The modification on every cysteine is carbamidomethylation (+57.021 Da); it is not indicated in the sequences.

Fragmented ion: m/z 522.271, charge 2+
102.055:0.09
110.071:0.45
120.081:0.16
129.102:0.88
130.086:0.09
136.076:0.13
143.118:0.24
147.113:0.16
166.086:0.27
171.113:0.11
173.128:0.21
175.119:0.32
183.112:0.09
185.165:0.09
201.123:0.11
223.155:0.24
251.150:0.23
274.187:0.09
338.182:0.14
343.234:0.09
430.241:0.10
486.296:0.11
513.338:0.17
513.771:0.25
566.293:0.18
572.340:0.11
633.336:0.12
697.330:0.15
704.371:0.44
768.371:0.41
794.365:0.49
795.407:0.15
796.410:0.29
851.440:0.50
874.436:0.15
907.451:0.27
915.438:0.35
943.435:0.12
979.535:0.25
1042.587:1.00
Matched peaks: y1 = 175.119, y5 = 697.330, y6 = 768.371, y7 = 915.438, y5-CH4SO = 633.336, y7-CH4SO = 851.440, b6-H2O = 704.371, immonium E = 102.055, immonium F = 120.081
Sequences that fit: {"KFAFVEM(ox)R": "near certain"}
Calculated monoisotopic mass: 1042.5270 Da
Share of listed intensity explained: 26%
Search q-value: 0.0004
Neutral mass: 1042.527 Da
Order not fixed by the main ion series: F4-M7

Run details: Organism(s): Nicotiana benthamiana. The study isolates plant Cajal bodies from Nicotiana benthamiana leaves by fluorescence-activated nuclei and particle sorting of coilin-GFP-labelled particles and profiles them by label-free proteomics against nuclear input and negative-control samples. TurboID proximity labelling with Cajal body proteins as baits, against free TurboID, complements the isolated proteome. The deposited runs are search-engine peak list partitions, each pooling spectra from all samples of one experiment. Sample conditions: material: leaf nuclear fractions and isolated Cajal bodies; extract: fluorescence-activated sorted nuclei and particles, crosslink reversed; method: label-free, Orbitrap Exploris 480, top20 HCD; pooled peak list. Cleaved with trypsin. Charge deconvolution was applied to those fragments whose charge was readable.